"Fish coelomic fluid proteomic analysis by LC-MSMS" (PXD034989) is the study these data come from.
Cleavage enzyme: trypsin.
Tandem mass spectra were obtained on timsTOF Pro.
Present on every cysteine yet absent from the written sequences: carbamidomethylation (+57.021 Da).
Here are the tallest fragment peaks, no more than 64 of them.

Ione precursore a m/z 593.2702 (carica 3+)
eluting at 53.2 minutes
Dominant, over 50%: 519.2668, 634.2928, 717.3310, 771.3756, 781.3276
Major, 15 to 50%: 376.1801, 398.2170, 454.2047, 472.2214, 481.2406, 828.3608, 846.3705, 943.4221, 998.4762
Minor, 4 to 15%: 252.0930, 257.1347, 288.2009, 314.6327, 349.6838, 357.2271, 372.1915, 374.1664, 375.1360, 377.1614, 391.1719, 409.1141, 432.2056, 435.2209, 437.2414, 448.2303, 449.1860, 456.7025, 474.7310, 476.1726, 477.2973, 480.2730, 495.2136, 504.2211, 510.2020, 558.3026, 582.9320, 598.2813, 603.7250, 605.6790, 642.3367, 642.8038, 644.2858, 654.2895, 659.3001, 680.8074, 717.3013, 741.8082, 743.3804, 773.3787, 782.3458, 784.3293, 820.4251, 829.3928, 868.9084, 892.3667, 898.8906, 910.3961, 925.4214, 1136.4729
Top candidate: LFHPFEPEM[Oxidation]DACIR 0.99
Modifications: oxidation on M9 | Molecular formula: C79H116N20O23S2 | Explained intensity: 51% | Cleavages seen: 8 of 13 | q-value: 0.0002 | Order taken from the database: L1-H3, P4-F5, P7-E8, I13-R14
Assignments: 288.2009 (y2), 448.2303 (y3), 519.2668 (y4), 634.2928 (y5), 781.3276 (y6), 391.1719 (y6^2+), 1136.4729 (y9), 398.2170 (b3), 642.3367 (b5), 771.3756 (b6), 717.3310 (y6-CH4SO), 846.3705 (y7-CH4SO), 892.3667 (y7-H2O), 943.4221 (y8-CH4SO), 495.2136 (y8-H2O^2+), 743.3804 (a6), 374.1664 (internal-PFE)